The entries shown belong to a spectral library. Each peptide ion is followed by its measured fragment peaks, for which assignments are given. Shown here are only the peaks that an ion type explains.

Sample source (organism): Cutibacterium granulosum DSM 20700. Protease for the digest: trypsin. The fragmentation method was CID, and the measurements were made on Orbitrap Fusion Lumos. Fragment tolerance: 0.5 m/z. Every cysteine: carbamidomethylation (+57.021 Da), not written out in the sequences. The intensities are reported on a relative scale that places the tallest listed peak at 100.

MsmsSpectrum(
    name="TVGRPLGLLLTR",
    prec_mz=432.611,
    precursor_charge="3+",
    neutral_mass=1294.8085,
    m_z=[173.10, 201.13, 276.11, 389.27, 397.95, 454.50, 502.33, 548.57, 672.36, 794.53],
    intensity=[21, 13, 3, 11, 5, 8, 5, 100, 8, 3],
    label=["a2+", "b2+", "y2+", "y3+", "b8++", "b9++", "y4+", "y10++", "y6+", "b8+"]
)
Chance of being right: 0.99